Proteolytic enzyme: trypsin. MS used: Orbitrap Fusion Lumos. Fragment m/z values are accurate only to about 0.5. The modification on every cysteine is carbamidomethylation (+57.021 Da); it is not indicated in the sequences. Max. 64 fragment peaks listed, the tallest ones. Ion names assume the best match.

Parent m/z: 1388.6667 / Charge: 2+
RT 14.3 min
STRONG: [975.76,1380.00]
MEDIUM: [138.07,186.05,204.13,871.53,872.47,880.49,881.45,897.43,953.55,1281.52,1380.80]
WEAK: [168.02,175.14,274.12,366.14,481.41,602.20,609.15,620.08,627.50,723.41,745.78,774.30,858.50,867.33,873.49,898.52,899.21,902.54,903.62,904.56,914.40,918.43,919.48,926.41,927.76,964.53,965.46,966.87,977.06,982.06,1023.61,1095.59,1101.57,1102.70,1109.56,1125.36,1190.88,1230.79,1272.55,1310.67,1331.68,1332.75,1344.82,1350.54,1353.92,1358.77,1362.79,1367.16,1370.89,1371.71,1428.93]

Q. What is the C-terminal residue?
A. Arginine, symbol R.

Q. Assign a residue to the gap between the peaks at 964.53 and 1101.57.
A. Delta = 137.04; match: histidine (H) (residue mass 137.06).

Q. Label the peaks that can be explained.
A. 175.14 = y1, 897.43 = y7, 1109.56 = y9, 975.76 = y17(2+), 1281.52 = y23(2+), 964.53 = b9, 1101.57 = b10, 880.49 = y7-17, 1380.00 = precursor-18(2+), 881.45 = y7-17+i, 898.52 = y7+i, 965.46 = b9+i, 1102.70 = b10+i

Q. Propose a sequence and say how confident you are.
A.
  SQPSQPSDHHETPPAAPDRNPQNIR - 99%

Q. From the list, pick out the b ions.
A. b9 and b10.

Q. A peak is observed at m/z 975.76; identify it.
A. The ion observed at m/z 975.76 is y17(2+). It represents the last 17 residues (HHETPPAAPDRNPQNIR), charge 2+.

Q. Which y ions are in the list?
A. y1, y7, y9, y17 and y23.